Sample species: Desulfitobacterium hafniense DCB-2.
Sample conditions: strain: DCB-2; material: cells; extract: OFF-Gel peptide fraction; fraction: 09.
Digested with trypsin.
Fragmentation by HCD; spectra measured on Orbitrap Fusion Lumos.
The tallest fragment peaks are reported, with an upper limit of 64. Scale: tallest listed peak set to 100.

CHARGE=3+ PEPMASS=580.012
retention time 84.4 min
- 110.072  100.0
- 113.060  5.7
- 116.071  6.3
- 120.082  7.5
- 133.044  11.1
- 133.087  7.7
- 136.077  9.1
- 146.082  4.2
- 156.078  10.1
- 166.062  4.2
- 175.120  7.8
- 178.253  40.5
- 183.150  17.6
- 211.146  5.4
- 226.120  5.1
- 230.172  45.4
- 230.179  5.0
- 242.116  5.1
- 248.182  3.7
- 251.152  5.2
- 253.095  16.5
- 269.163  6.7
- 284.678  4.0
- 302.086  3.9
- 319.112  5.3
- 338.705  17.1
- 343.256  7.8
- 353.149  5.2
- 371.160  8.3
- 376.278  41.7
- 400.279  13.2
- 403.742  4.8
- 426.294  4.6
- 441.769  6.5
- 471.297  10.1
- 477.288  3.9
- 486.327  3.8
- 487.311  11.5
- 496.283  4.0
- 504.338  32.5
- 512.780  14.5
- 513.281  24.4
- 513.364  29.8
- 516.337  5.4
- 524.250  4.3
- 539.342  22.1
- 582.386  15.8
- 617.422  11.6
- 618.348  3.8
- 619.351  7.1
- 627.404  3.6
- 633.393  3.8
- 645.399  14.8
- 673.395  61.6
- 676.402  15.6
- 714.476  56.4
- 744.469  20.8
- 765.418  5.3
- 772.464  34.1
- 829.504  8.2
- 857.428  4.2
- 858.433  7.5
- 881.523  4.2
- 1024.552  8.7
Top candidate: (tmt)-IGIC(cam)VHDPIQK(tmt) - secure, 99%
Elemental formula: C72[13C]8H134N18[15N]2O20S
Calculated mass: 1737.0013 Da
Intensity explained: 63%
Bonds covered: 10 of 10
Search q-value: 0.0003
Precursor neutral mass: 1737.014 Da
Peptide ends: one end was not made by the enzyme
Fragment matches:
- 110.072  100.0 = H immonium
- 113.060  5.7 = ?
- 116.071  6.3 = ?
- 120.082  7.5 = ?
- 133.044  11.1 = C(cam) immonium
- 133.087  7.7 = ?
- 136.077  9.1 = ?
- 146.082  4.2 = ?
- 156.078  10.1 = ?
- 166.062  4.2 = ?
- 175.120  7.8 = ?
- 178.253  40.5 = ?
- 183.150  17.6 = int. PI-28
- 211.146  5.4 = int. PI
- 226.120  5.1 = ?
- 230.172  45.4 = tag ion
- 230.179  5.0 = ?
- 242.116  5.1 = ?
- 248.182  3.7 = ?
- 251.152  5.2 = ?
- 253.095  16.5 = int. HD
- 269.163  6.7 = ?
- 284.678  4.0 = ?
- 302.086  3.9 = ?
- 319.112  5.3 = ?
- 338.705  17.1 = ?
- 343.256  7.8 = b1
- 353.149  5.2 = ?
- 371.160  8.3 = ?
- 376.278  41.7 = y1
- 400.279  13.2 = b2
- 403.742  4.8 = ?
- 426.294  4.6 = ?
- 441.769  6.5 = ?
- 471.297  10.1 = ?
- 477.288  3.9 = ?
- 486.327  3.8 = y2-18
- 487.311  11.5 = y2-17
- 496.283  4.0 = ?
- 504.338  32.5 = y2
- 512.780  14.5 = b7^2+
- 513.281  24.4 = ?
- 513.364  29.8 = b3
- 516.337  5.4 = ?
- 524.250  4.3 = ?
- 539.342  22.1 = ?
- 582.386  15.8 = ?
- 617.422  11.6 = y3
- 618.348  3.8 = ?
- 619.351  7.1 = ?
- 627.404  3.6 = ?
- 633.393  3.8 = ?
- 645.399  14.8 = a4
- 673.395  61.6 = b4
- 676.402  15.6 = ?
- 714.476  56.4 = y4
- 744.469  20.8 = a5
- 765.418  5.3 = ?
- 772.464  34.1 = b5
- 829.504  8.2 = y5
- 857.428  4.2 = ?
- 858.433  7.5 = ?
- 881.523  4.2 = ?
- 1024.552  8.7 = b7